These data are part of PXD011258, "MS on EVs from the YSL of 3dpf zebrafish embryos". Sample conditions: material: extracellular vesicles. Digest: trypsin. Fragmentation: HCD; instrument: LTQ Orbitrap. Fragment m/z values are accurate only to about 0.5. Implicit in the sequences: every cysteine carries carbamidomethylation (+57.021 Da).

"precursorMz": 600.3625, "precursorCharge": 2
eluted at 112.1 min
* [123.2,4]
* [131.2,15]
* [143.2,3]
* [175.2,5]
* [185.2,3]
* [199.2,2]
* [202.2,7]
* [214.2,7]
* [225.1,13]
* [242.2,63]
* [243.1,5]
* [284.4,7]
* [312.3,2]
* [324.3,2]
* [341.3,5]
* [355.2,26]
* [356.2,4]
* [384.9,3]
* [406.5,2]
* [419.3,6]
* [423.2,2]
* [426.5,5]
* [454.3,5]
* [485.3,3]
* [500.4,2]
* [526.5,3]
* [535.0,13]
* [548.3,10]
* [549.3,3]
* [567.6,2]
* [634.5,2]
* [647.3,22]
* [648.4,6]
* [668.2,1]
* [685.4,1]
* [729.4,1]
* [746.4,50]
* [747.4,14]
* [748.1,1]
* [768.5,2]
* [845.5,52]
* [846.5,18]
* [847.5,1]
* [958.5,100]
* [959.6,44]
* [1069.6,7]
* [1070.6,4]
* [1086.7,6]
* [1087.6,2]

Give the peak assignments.
175.2 -> y1 +R, 419.3 -> y3 +ML, 548.3 -> y4 +E, 647.3 -> y5 +V, 324.3 -> y5++, 746.4 -> y6 +V, 845.5 -> y7 +V, 423.2 -> y7++, 958.5 -> y8 +L, 1086.7 -> y9 +Q, 242.2 -> b2 +IQ, 355.2 -> b3 +L, 454.3 -> b4 +V, 729.4 -> y6-NH3, 1069.6 -> y9-NH3, 535.0 -> y9-H2O++, 225.1 -> b2-NH3, 634.5 -> b6-H2O, 214.2 -> a2, 426.5 -> a4, 356.2 -> b3 isotope, 549.3 -> y4 isotope, 648.4 -> y5 isotope, 747.4 -> y6 isotope, 846.5 -> y7 isotope, 959.6 -> y8 isotope, 1070.6 -> y9-NH3 isotope, 1087.6 -> y9 isotope

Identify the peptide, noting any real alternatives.
IQLVVVEMLR (confidence 0.99)

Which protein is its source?
Apolipoprotein Bb, tandem duplicate 1 isoform X1 (apobb.1, A0A8M2B7H0), residues 3576 to 3585.

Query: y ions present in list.
y1, y3, y4, y5, y6, y7, y8 and y9.

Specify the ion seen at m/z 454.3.
m/z 454.3 is identified as b4, representing the first 4 residues (IQLV), charge 1+.